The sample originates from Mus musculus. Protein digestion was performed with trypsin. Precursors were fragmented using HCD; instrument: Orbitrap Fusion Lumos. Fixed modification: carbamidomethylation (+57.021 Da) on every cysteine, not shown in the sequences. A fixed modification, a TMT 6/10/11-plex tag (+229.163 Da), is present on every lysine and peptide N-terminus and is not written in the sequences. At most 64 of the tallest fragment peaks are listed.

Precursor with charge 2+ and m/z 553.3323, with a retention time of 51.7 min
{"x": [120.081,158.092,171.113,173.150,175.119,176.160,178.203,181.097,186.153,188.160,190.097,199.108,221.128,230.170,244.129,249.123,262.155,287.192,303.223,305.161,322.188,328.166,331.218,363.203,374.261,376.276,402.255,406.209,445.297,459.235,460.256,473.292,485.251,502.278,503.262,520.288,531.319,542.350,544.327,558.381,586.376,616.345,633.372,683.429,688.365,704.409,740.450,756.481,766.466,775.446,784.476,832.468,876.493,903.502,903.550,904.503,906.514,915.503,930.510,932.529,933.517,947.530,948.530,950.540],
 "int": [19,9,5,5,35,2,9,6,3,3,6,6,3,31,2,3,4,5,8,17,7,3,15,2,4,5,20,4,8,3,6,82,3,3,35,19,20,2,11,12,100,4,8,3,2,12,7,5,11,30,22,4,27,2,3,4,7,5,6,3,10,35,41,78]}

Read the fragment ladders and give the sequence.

The precursor sits at m/z 553.3323 with charge 2+, so the neutral mass is 1104.650 Da.

The y series is read from the C-terminus and starts from water plus a proton (19.018):
y1 175.119: +156.101 = R
y2 322.188: +147.069 = F
y4 520.288: +198.100 = a gap that could be P + T
y5 633.372: +113.084 = L/I
y6 704.409: +71.037 = A
y7 775.446: +71.037 = A
Beyond the last y ion, up to the whole peptide (MH+): 330.21 = T with the terminal +229.16

With a proton (1.007) as the starting point, the b ladder from the N-terminus reads:
b1 331.218: +330.211 = T with the terminal +229.16
b2 402.255: +71.037 = A
b3 473.292: +71.037 = A
b4 586.376: +113.084 = L/I
b5 683.429: +97.053 = P
b6 784.476: +101.047 = T
Whole peptide (MH+, less water) minus the last b ion: 303.17 = a gap that could be F + R

Match = TAALPTFR, mass (calc.) = 1104.649 Da. The masses do not tell L from I, so that choice is not read from the ladders.

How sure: very strong, 99%
Marked peaks: 120.081 [imm F] | 158.092 [y_1-17] | 171.113 [int(PT-28)] | 175.119 [y_1] | 181.097 [int(PT-18)] | 199.108 [int(PT)] | 221.128 [int(TF-28)] | 230.170 [intact tag] | 249.123 [int(TF)] | 303.223 [a_1] | 305.161 [y_2-17] | 322.188 [y_2] | 331.218 [b_1] | 374.261 [a_2] | 402.255 [b_2] | 406.209 [y_3-17] | 445.297 [a_3] | 473.292 [b_3] | 502.278 [y_4-18] | 503.262 [y_4-17] | 520.288 [y_4] | 544.327 [p-18^2+] | 558.381 [a_4] | 586.376 [b_4] | 616.345 [y_5-17] | 633.372 [y_5] | 683.429 [b_5] | 704.409 [y_6] | 756.481 [a_6] | 766.466 [b_6-18] | 775.446 [y_7] | 784.476 [b_6]